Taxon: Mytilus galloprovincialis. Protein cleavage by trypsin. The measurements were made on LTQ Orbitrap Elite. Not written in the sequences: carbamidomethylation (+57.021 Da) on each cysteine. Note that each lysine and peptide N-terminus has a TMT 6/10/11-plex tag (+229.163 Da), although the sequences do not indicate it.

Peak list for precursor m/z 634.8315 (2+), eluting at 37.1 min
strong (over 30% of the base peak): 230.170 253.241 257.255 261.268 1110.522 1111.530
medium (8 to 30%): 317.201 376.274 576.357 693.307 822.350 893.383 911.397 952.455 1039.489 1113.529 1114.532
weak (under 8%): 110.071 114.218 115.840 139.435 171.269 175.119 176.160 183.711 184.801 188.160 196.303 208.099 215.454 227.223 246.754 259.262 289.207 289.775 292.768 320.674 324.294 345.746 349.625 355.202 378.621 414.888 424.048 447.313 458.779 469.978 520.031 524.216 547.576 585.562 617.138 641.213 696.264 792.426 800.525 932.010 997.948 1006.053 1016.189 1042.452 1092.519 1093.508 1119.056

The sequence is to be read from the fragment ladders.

The precursor appears at m/z 634.8315 with charge 2+; its neutral mass is 1267.648 Da.

From a start of water plus a proton (19.018), the y ions read from the C-terminal end:
y1 376.274: +357.256 = K(+229.16)
y2 447.313: +71.039 = A
y3 576.357: +129.044 = E
y5 792.426: +216.069 = maybe D + T, or E + S; order not shown
y6 952.455: +160.029 = C(+57.02)
Whole peptide (MH+) minus the last y ion: 316.20 = S with the terminal +229.16

Start at 1.007 (a proton) and follow the b series from the N-terminus:
b1 317.201: +316.194 = S with the terminal +229.16
b? 693.307: +376.106 = a stretch that the mass alone does not identify
b? 822.350: +129.043 = E
b? 893.383: +71.033 = A
Subtracting water and the last b ion from MH+: 357.26 = K(+229.16)

The steps fix SC<gap 216.069>EAK, where a mass stands for residues that they leave open.

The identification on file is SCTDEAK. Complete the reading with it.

The gap of 216.069 is TD, calculated 216.075.
Its calculated mass is 1267.648 Da, and the precursor gives 1267.648.

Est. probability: 95%
Annotated peaks: 230.170 -> whole tag; 693.307 -> b4; 376.274 -> y1; 576.357 -> y3; 822.350 -> b5; 317.201 -> b1; 952.455 -> y6; 893.383 -> b6; 447.313 -> y2; 289.207 -> a1; 792.426 -> y5